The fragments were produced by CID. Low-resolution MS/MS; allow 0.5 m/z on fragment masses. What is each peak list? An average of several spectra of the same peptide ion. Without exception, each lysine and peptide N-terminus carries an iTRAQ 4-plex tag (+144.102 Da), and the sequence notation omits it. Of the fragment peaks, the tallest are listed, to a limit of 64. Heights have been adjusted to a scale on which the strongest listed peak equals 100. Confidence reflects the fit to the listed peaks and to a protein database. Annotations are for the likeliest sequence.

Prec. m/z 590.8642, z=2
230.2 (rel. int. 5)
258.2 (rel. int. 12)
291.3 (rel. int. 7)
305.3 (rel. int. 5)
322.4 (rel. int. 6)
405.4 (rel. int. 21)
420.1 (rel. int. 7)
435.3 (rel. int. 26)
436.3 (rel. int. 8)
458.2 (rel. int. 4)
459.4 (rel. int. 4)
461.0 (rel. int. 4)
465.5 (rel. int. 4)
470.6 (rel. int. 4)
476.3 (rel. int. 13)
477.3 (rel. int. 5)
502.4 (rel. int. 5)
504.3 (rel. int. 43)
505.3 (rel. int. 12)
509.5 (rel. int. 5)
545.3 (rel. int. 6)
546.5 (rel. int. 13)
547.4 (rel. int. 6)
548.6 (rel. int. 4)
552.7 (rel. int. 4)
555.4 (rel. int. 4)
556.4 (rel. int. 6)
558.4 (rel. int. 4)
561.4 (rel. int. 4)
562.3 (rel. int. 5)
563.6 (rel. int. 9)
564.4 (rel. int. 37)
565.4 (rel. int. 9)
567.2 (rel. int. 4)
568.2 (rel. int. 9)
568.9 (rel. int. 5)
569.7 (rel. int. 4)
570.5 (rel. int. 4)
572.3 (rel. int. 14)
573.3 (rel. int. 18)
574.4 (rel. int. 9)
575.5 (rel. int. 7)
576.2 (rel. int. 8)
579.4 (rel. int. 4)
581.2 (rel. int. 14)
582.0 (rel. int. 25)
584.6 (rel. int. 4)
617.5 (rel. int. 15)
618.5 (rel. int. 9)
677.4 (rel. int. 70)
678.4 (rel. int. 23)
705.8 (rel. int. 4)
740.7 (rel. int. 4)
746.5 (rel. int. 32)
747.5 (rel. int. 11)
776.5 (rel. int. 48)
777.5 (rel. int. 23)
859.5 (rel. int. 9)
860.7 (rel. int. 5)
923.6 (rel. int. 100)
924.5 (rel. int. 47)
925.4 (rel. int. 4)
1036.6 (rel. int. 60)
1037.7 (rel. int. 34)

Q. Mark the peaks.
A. 322.4 y2 +FR, 435.3 y3 +I, 564.4 y4 +E, 677.4 y5 +I, 776.5 y6 +V, 923.6 y7 +F, 258.2 b1 +L, 405.4 b2 +F, 504.3 b3 +V, 617.5 b4 +I, 746.5 b5 +E, 859.5 b6 +I, 305.3 y2-NH3, 230.2 a1, 476.3 a3, 582.0 precursor-H2O 2+, 436.3 y3 isotope, 505.3 b3 isotope, 565.4 y4 isotope, 678.4 y5 isotope, 747.5 b5 isotope, 777.5 y6 isotope, 860.7 b6 isotope, 924.5 y7 isotope

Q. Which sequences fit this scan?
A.
#1 LFVIEIFR (99%)